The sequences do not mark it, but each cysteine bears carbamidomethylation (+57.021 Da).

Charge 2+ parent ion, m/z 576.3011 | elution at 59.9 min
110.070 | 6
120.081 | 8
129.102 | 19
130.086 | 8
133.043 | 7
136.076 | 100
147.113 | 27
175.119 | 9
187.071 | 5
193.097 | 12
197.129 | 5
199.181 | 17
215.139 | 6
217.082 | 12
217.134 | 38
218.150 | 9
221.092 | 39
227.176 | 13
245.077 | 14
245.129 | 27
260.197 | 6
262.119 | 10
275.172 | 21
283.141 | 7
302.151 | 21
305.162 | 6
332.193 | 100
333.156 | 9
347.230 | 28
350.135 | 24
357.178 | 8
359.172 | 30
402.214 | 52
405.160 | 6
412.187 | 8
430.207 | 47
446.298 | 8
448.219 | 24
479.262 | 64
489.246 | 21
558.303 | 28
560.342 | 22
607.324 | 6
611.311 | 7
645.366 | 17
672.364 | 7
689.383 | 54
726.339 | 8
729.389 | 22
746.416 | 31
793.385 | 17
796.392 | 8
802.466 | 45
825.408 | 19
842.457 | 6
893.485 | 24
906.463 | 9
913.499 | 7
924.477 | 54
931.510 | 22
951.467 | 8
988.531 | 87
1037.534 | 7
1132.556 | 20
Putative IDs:
#1 YGEIENVSIK	secure
Elemental formula: C51H82N12O18 | Calculated mass: 1150.5870 Da | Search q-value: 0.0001 | Protein match: RRM domain-containing protein (g.21648, A0A1B6GXQ8) | Residues: 39-48 | Neutral mass: 1150.588 Da | Order not shown by the fragments: none
Explained peaks:
  129.102 y_1-H2O
  130.086 y_1-NH3
  136.076 imm(Y)
  147.113 y_1
  193.097 a_2
  221.092 b_2
  260.197 y_2
  347.230 y_3
  350.135 b_3
  357.178 IEN internal
  446.298 y_4
  560.342 y_5
  672.364 y_6-NH3
  689.383 y_6
  802.466 y_7
  913.499 y_8-H2O
  931.510 y_8
  988.531 y_9

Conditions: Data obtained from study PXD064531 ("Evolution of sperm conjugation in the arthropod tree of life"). Experimental condition: organism: Cuerna striata; material: spermatostyles (pooled from several males); extract: SDS-PAGE gel slice, in-gel tryptic digest; fraction: gel slice 3. The proteins were cleaved with trypsin. MS instrument: Orbitrap Fusion Lumos.